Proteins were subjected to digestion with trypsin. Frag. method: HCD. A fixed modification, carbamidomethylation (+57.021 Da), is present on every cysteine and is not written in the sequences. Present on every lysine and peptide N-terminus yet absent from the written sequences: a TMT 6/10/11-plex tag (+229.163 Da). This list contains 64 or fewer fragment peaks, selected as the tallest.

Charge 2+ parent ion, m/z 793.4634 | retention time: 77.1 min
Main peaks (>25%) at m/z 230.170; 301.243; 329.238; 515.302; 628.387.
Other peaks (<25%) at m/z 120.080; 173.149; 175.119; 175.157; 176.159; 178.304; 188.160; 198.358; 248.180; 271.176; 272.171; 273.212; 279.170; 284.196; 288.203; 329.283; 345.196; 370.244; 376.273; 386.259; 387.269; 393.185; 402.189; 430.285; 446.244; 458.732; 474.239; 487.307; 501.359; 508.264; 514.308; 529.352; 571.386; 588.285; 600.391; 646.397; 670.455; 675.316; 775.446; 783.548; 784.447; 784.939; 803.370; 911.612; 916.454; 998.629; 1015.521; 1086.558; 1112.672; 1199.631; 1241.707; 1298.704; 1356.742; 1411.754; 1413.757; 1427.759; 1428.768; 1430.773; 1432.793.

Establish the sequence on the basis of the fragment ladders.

Precursor m/z = 793.4634, charge = 2+, neutral mass = 1584.912 Da.

y fragments, read from the C-terminus, starting with one water and one proton (19.018):
y1 175.119: +156.101 = R
y2 288.203: +113.084 = L/I
y3 387.269: +99.066 = V
y5 571.386: +184.117 = a gap consistent with A + L/I
y6 670.455: +99.069 = V
y7 783.548: +113.093 = L/I
y8 911.612: +128.064 = Q
y9 998.629: +87.017 = S
y10 1112.672: +114.043 = N
y11 1241.707: +129.035 = E
Going from the last y ion to the whole peptide (MH+): 344.21 = D with the terminal +229.16

b fragments, read from the N-terminus, starting with one proton (1.007):
b1 345.196: +344.189 = D with the terminal +229.16
b2 474.239: +129.043 = E
b3 588.285: +114.046 = N
b4 675.316: +87.031 = S
b5 803.370: +128.054 = Q
b6 916.454: +113.084 = L/I
b7 1015.521: +99.067 = V
b8 1086.558: +71.037 = A
b9 1199.631: +113.073 = L/I
b10 1298.704: +99.073 = V
From the last b ion to the whole peptide (MH+, less water): 269.20 = a gap consistent with L/I + R

For the matched peptide, DENSQLVAIVLR, the calculated mass is 1584.904 Da. Note that the steps do not separate L from I.

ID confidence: fairly high, 90%
Peak identities: 175.119 is y1, 230.170 is whole tag, 271.176 is y2-NH3, 288.203 is y2, 345.196 is b1, 370.244 is y3-NH3, 387.269 is y3, 446.244 is a2, 474.239 is b2, 571.386 is y5, 588.285 is b3, 670.455 is y6, 675.316 is b4, 783.548 is y7, 784.447 is p-H2O++, 784.939 is p-NH3++, 803.370 is b5, 911.612 is y8, 916.454 is b6, 998.629 is y9, 1015.521 is b7, 1086.558 is b8, 1112.672 is y10, 1199.631 is b9, 1241.707 is y11, 1298.704 is b10